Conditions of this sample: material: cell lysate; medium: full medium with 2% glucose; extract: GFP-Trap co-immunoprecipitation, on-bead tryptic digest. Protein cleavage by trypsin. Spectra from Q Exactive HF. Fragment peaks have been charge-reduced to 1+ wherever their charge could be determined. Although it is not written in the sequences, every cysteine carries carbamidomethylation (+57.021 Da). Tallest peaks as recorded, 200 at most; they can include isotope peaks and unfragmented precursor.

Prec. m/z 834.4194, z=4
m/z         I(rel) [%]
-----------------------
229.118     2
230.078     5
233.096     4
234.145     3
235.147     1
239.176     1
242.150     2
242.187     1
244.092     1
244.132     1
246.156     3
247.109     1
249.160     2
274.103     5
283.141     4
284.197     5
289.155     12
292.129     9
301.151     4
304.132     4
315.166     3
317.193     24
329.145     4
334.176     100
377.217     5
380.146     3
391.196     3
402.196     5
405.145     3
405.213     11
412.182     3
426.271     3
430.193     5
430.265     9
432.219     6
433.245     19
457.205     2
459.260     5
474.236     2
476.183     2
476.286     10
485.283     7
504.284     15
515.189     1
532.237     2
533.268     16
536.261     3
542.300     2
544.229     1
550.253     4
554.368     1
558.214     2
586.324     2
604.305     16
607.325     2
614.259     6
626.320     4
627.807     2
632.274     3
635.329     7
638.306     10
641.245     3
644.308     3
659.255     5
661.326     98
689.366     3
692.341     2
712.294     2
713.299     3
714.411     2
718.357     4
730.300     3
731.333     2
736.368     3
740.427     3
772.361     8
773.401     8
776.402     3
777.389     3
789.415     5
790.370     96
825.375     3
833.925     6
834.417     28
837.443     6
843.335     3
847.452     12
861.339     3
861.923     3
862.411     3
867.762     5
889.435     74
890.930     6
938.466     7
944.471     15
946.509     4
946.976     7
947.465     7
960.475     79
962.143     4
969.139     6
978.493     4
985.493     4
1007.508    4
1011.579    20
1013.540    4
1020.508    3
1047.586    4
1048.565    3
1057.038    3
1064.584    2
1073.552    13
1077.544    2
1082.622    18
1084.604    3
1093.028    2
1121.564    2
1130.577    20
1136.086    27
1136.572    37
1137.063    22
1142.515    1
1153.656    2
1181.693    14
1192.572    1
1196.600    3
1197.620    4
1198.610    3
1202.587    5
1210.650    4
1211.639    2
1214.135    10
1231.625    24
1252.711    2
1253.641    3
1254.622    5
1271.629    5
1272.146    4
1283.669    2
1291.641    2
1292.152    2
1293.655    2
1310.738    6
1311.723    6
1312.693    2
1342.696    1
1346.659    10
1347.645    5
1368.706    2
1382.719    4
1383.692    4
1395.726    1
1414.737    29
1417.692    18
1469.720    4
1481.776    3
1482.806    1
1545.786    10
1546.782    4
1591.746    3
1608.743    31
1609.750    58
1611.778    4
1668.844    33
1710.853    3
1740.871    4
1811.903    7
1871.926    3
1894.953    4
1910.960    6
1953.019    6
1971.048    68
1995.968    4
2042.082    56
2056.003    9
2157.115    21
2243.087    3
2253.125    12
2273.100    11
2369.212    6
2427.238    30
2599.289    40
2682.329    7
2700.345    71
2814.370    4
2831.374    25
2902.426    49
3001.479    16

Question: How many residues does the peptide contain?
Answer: It has 34 residues.

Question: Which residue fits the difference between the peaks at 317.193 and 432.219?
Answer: The observed gap, 115.026, agrees with the residue mass of aspartate (D), 115.027.

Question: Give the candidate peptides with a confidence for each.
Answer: GYLVAMTGDGVNDAPSLKKADTGIAVEGATDAAR (0.99)

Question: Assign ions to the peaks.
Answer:
229.118  int(VE)
230.078  int(ND)
233.096  int(MT)
242.150  int(GIA)
242.187  int(LK)
246.156  y2
274.103  int(TGD)
284.197  int(LVA)
304.132  int(AMT)
315.166  int(KAD)
317.193  y3
329.145  int(VND)
334.176  b3
405.145  int(MTGD)
426.271  int(PSLK)
432.219  y4
433.245  b4
476.286  a5
504.284  b5
533.268  y5
554.368  int(PSLKK)
604.305  y6
607.325  a6
635.329  b6
644.308  y7-NH3
661.326  y7
718.357  b7-H2O
736.368  b7
772.361  y8-H2O
773.401  y16²⁺
790.370  y8
834.417  parent⁴⁺
837.443  y17²⁺
889.435  y9
944.471  y29³⁺
960.475  y10
1073.552  y11
1130.577  y12
1136.086  y23²⁺
1214.135  y25²⁺
1231.625  y13
1271.629  y26²⁺
1291.641  y27-NH3²⁺
1292.152  y27-NH3²⁺ 13C
1346.659  y14
1417.692  y15
1545.786  y16
1546.782  y16 13C
1953.019  y20-H2O
1971.048  y20
2042.082  y21
2157.115  y22
2253.125  y23-H2O
2427.238  y25
2599.289  y27
2682.329  y28-H2O
2700.345  y28
2814.370  y29-NH3
2831.374  y29
2902.426  y30
3001.479  y31

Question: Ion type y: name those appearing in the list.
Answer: y2, y3, y4, y5, y6, y7, y8, y9, y10, y11, y12, y13, y14, y15, y16, y17, y20, y21, y22, y23, y25, y26, y27, y28, y29, y30 and y31.

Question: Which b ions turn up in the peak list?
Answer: b3, b4, b5, b6 and b7.